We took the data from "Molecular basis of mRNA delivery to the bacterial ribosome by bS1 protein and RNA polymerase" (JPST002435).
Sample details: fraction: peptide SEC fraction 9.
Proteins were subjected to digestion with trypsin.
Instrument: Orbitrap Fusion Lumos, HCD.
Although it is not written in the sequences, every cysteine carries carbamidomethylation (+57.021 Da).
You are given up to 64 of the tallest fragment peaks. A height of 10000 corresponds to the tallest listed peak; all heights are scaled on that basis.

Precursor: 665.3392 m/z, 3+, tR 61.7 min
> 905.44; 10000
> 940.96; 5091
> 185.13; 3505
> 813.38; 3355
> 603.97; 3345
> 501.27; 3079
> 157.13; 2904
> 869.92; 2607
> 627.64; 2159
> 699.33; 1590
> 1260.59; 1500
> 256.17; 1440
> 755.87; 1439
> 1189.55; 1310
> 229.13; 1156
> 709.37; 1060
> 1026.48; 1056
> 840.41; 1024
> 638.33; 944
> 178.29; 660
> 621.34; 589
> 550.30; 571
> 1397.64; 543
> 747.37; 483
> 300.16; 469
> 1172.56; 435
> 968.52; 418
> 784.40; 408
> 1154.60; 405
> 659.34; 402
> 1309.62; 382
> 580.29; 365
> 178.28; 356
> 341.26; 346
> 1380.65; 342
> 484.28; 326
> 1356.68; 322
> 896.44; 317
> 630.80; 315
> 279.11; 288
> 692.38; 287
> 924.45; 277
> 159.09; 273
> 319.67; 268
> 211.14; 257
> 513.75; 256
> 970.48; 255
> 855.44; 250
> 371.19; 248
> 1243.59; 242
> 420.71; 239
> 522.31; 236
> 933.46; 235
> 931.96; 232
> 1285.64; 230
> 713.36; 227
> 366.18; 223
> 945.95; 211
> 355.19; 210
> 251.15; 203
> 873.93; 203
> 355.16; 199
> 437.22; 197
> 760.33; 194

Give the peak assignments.
y4 = 501.27; y5 +H = 638.33; y5++ = 319.67; y6 +A = 709.37; y6++ = 355.19; y7 +M = 840.41; y7++ = 420.71; y8 +W = 1026.48; y8++ = 513.75; y9 +Y = 1189.55; y10 +A = 1260.59; y10++ = 630.80; y11 +H = 1397.64; y11++ = 699.33; y12++ +L = 755.87; y13++ +D = 813.38; y14++ +L = 869.92; y14+++ = 580.29; y15++ +A = 905.44; y15+++ = 603.97; y16++ +A = 940.96; y16+++ = 627.64; b2 +LA = 185.13; b3 +A = 256.17; b5 +LD = 484.28; b9 = 968.52; b10 +W = 1154.60; b11 +M = 1285.64; b12 +A = 1356.68; b13++ +H = 747.37; b16++ +PQE = 924.45; y15-H2O++ = 896.44; y16-H2O++ = 931.96; a2 = 157.13; prec-H2O+++ = 659.34; internal LH = 251.15; internal ALD = 300.16; internal PQE = 355.16; internal DLH = 366.18; internal AALD = 371.19; internal DLHA = 437.22; imm W = 159.09

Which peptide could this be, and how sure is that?
- LAALDLHAYWMAHPQEK 99%